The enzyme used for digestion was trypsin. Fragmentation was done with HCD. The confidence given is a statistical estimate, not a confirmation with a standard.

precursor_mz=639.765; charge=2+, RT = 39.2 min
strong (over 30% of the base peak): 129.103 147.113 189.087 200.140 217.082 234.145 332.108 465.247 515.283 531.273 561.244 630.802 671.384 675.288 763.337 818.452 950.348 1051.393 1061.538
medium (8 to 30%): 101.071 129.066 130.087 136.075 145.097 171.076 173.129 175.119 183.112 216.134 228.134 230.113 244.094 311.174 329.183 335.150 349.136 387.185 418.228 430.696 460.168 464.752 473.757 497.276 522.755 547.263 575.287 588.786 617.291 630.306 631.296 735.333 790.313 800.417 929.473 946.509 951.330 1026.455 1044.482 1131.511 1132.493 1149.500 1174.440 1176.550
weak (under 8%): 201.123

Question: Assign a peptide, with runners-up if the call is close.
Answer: NLTC[+57.0215]DNPEC[+57.0215]R [0.99]

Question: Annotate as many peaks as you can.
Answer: y1 (175.12), a2 (200.14), b2 (228.13), b3-H2O (311.17), b3 (329.18), y2 (335.15), y4 (561.24), y5 (675.29), y6 (790.31), y7 (950.35), y8 (1051.39)

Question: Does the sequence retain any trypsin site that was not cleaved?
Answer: Count: 0.

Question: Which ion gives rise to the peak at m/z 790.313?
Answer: The ion observed at m/z 790.313 is y6. It represents the last 6 residues (DNPECR), charge 1+.